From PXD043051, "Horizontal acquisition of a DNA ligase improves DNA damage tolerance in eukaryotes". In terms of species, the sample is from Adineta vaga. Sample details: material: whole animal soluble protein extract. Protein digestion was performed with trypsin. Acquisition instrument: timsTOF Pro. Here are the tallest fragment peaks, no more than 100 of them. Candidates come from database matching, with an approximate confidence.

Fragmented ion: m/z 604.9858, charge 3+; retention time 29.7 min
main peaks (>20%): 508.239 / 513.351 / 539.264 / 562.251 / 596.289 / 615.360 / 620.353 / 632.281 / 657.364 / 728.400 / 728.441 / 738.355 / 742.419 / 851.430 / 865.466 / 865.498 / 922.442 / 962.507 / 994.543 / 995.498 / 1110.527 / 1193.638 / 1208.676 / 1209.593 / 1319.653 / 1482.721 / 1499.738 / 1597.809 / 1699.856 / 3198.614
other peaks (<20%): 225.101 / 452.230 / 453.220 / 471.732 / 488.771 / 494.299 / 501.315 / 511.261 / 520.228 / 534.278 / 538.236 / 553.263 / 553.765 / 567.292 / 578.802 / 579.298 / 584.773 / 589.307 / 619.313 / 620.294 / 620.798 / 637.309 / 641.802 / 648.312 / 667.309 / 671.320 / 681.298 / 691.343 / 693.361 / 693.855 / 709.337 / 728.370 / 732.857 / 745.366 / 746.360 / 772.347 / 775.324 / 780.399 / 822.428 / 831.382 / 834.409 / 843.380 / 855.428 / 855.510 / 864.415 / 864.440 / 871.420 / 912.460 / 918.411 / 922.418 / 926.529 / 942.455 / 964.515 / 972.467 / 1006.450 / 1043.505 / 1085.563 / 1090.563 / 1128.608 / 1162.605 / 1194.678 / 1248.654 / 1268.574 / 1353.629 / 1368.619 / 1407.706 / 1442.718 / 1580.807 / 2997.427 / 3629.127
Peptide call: ITVGGHSAGAPHAYYLAK
Estimated probability: 0.98
Other possibilities: none
Modifications: none; Intensity explained: 24%; Bonds covered: 13 of 17; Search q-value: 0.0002; Observed mass: 1811.936 Da; Order not shown by the fragments: T2-V3, S7-A8, L16-K18
Interpreted peaks:
* 1499.738 = y15+
* 1482.721 = b15+
* 1319.653 = b14+
* 1699.856 = y17+
* 962.507 = y8+
* 728.400 = y6+
* 657.364 = y5+
* 632.281 = internal PHAYY
* 851.430 = b10+
* 865.466 = y7+
* 1090.563 = y10+
* 732.857 = b15-H2O++
* 1085.563 = b12+
* 780.399 = b9+
* 1248.654 = y12+
* 534.278 = b12-H2O++
* 494.299 = y4+
* 567.292 = y17+++
* 693.361 = y13++
* 1442.718 = y14+
* 745.366 = internal PHAYYL
* 578.802 = b13++
* 1580.807 = y16-H2O+